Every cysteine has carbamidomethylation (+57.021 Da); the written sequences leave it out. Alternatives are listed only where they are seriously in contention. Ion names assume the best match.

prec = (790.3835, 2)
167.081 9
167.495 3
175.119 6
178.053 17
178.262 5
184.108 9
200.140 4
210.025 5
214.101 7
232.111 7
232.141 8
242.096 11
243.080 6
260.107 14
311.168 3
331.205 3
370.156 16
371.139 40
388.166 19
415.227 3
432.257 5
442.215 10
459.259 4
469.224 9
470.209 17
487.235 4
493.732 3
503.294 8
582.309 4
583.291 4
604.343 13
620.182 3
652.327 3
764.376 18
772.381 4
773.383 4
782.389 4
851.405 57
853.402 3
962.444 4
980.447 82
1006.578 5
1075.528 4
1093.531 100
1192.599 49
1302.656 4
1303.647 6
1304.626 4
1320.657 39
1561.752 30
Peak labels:
y1	175.119
y2	232.141
y4	432.257
y5	503.294
y6	604.343
y7	764.376
y8	851.405
y9	980.447
y10	1093.531
y11	1192.599
y12	1320.657
b2	260.107
b3	388.166
b4	487.235
y4-NH3	415.227
y9-H2O	962.444
y10-H2O	1075.528
y12-H2O	1302.656
b2-H2O	242.096
b2-NH3	243.080
b3-H2O	370.156
b3-NH3	371.139
b4-H2O	469.224
b4-NH3	470.209
b5-H2O	582.309
b5-NH3	583.291
a2	232.111
Best hit: QMQVLESCTATVGR 99%
Elemental formula: C63H110N20O23S2 | Monoisotopic mass: 1578.7494 Da | Precursor error: +1.9 ppm | Bonds covered: 11 of 13 | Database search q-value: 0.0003 | Source protein: Large ribosomal subunit protein uL2m (Mrpl2, Q9D773) | Residues: 234-247 | Taxon: Mus musculus | Order not fixed by the main ion series: Q1-M2, T11-V12

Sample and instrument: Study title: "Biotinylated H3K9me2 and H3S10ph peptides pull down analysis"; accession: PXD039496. The sample was prepared from Mus musculus. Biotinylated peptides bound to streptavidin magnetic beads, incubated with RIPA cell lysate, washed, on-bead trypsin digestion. The sample: strain: EGFP-SSC cell line; material: spermatogonial stem cell lysate; time: 48 h differentiation co-culture; extract: biotin-streptavidin peptide pull-down, on-bead digest. The proteins underwent trypsin digestion. Recorded on Orbitrap Fusion Lumos. Fragment peaks have been charge-reduced to 1+ wherever their charge could be determined.